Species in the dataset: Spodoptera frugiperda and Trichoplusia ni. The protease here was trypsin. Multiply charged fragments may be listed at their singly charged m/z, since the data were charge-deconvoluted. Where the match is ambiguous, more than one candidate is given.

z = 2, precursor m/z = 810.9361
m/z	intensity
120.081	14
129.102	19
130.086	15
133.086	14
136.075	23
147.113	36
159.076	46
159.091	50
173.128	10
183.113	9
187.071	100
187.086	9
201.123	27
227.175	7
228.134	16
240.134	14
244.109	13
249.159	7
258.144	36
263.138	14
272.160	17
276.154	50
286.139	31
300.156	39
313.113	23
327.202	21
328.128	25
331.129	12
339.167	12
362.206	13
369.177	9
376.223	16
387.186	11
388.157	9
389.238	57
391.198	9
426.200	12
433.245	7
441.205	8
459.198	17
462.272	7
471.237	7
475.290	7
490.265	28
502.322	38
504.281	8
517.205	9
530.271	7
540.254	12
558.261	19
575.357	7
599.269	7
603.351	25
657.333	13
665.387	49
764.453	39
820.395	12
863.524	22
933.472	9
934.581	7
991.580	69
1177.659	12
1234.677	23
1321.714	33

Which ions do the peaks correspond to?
[(147.11, "y1 +K"), (276.15, "y2 +E"), (389.24, "y3 +I"), (502.32, "y4 +I"), (665.39, "y5 +Y"), (764.45, "y6 +V"), (863.52, "y7 +V"), (991.58, "y9 +GA"), (1177.66, "y10 +W"), (1234.68, "y11 +G"), (1321.71, "y12 +S"), (187.07, "b2 +DA"), (300.16, "b3 +I"), (387.19, "b4 +S"), (129.10, "y1-H2O"), (130.09, "y1-NH3"), (258.14, "y2-H2O"), (369.18, "b4-H2O"), (426.20, "b5-H2O"), (159.08, "a2"), (272.16, "a3"), (173.13, "internal IS-CO"), (183.11, "internal IS-H2O"), (201.12, "internal IS"), (227.18, "internal II"), (228.13, "internal GAV"), (244.11, "internal GW"), (263.14, "internal VY"), (327.20, "internal GAVV"), (362.21, "internal VVY"), (376.22, "internal VYI"), (433.25, "internal AVVY"), (475.29, "internal VVYI"), (136.08, "immonium Y"), (159.09, "immonium W")]

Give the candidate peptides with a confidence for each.
DAISGWGAVVYIIEK
Confidence: 0.99
Next best: none